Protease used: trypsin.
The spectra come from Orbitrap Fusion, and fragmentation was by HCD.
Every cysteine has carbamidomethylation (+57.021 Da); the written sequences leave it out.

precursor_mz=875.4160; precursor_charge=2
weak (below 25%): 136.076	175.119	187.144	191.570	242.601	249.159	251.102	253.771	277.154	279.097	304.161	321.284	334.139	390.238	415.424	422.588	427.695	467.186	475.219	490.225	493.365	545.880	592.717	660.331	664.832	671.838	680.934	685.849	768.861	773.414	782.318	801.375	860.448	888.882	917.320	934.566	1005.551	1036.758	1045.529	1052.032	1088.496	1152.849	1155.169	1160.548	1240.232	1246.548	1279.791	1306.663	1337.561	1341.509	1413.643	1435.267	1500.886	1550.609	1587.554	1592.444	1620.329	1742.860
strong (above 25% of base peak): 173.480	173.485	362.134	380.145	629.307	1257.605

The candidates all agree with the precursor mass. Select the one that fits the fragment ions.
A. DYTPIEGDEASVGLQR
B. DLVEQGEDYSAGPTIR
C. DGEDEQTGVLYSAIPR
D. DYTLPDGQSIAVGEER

DYTLPDGQSIAVGEER, option D. The number of matched b and y ions is 5 for A, 1 for B, 1 for C and 13 for D.

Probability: 0.99
Annotation: {"136.076": "Imm-Y", "175.119": "y(1)", "251.102": "a(2)", "279.097": "b(2)", "304.161": "y(2)", "362.134": "b(3)-H2O", "380.145": "b(3)", "475.219": "b(4)-H2O", "490.225": "y(4)", "629.307": "y(12)++", "660.331": "y(6)", "685.849": "y(13)++", "773.414": "y(7)", "860.448": "y(8)", "1045.529": "y(10)", "1160.548": "y(11)", "1257.605": "y(12)"}